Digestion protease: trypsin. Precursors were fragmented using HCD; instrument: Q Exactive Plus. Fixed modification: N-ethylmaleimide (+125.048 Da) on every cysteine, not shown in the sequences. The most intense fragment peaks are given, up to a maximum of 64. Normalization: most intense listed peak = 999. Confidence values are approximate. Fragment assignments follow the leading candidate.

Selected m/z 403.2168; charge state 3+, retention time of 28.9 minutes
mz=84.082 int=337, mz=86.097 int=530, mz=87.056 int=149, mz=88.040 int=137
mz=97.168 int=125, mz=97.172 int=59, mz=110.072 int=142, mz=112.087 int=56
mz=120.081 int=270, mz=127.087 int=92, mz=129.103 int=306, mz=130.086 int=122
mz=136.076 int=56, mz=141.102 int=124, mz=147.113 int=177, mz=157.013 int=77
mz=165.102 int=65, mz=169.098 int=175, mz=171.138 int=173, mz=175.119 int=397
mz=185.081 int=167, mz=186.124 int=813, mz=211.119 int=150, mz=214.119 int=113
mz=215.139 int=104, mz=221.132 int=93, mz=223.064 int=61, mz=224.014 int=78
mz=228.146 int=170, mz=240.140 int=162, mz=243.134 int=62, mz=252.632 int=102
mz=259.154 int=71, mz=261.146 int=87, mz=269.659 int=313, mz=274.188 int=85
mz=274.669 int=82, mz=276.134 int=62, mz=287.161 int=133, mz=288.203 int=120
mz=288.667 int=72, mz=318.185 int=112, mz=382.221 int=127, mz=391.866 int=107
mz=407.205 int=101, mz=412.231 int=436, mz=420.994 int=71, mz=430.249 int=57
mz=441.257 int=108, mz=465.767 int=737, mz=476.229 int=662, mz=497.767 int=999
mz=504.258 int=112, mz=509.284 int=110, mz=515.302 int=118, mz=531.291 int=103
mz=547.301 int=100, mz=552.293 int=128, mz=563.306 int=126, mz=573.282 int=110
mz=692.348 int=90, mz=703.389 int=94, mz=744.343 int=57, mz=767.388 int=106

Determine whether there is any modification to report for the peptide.
Reportable modification: yes; oxidation on M10.

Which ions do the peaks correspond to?
y1 +R 175.119, y4 +PGM(+15.99) 476.229, y5 +P 573.282, y7 +PP 767.388, y9(2+) +AR 497.767, y10(2+) +V 547.301, b2 +NV 214.119, b4 +AR 441.257, b4(2+) 221.132, b5(2+) +P 269.659, b6(2+) +P 318.185, y4-CH4SO 412.231, y5-CH4SO 509.284, y7-CH4SO 703.389, y9-CH4SO(2+) 465.767, y10-CH4SO(2+) 515.302, b5-NH3(2+) 261.146, a1 87.056, a2 186.124, imm(R-NH3) 112.087

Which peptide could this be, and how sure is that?
NVARPPPPGM(+15.99)R [firm]

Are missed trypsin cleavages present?
None.